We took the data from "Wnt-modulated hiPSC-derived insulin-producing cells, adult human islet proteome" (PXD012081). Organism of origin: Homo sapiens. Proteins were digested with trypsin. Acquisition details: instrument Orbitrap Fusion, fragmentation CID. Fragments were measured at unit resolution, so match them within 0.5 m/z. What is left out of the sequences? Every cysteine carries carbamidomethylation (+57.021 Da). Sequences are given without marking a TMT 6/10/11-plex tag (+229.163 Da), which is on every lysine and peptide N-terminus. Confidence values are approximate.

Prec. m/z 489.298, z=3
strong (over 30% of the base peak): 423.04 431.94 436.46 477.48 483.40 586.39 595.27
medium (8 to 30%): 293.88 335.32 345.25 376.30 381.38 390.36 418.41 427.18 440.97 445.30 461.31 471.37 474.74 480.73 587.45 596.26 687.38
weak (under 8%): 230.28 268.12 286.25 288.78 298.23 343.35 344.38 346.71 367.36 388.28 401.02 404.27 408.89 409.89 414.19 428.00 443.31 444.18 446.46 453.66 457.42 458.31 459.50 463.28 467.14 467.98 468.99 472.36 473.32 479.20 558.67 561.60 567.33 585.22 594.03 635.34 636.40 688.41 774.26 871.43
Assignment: DLHPSTPLK
Assignment confidence: high, 99%
Modifications: only the fixed ones
Calculated mass: 1464.8706 Da
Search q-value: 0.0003
From protein: Protein O-mannosyl-transferase TMTC3 (TMTC3, Q6ZXV5)
Protein positions: 41-49
Protein's organism: Homo sapiens
Neutral mass: 1464.872 Da
Fragment annotation: 293.88 (y3++); 335.32 (y4-H2O++); 344.38 (y4++); 345.25 (b1); 346.71 (b4++); 376.30 (y1); 381.38 (b5-H2O++); 390.36 (b5++); 431.94 (b6-H2O++); 436.46 (y6++); 440.97 (b6++); 458.31 (b2); 471.37 (y2-H2O); 483.40 (precursor-H2O+++); 567.33 (a3); 586.39 (y3); 587.45 (y3 isotope); 595.27 (b3); 596.26 (b3 isotope); 687.38 (y4); 688.41 (y4 isotope); 871.43 (y6)